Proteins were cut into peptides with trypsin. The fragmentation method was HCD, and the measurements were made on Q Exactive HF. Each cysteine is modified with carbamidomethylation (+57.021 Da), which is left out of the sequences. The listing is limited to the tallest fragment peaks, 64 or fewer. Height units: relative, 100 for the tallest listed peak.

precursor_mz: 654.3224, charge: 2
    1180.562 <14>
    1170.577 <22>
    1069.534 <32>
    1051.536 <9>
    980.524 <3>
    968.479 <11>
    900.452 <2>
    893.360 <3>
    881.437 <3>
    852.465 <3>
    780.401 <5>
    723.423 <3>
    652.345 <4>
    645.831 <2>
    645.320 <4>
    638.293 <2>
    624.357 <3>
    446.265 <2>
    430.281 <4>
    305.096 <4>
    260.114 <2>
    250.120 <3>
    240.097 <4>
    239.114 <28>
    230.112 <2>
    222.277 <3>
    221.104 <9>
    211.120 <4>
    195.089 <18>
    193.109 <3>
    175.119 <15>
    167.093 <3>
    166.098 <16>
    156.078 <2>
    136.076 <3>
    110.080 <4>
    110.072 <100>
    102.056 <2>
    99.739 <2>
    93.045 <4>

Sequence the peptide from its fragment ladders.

Precursor (2+) at m/z 654.3224: neutral mass 1306.630 Da.

Starting from water plus a proton (19.018), the y series reads from the C-terminus:
y1 175.119: +156.101 = R
y 652.345: +477.226 = an open gap
y 780.401: +128.056 = Q
y 881.437: +101.036 = T
y 968.479: +87.042 = S
y 1069.534: +101.055 = T
y 1170.577: +101.043 = T
From the last y ion to the intact peptide (MH+): 137.06 = H

Reading, N- to C-terminus: HTTSTQ{477.226}R (unresolved stretches are given as masses).

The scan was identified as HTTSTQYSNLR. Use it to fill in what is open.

477.226 = YSNL (calculated 477.222)
Peptide mass: 1306.627 Da (calculated).

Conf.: 99%
Matched peaks:
imm(H): 110.072
imm(Y): 136.076
y1: 175.119
a2: 211.120
b2-H2O: 221.104
int TQ: 230.112
b2: 239.114
b6-H2O: 638.293
precursor-H2O²⁺: 645.320
y5: 652.345
y6: 780.401
y7: 881.437
y8: 968.479
y9-H2O: 1051.536
y9: 1069.534
y10: 1170.577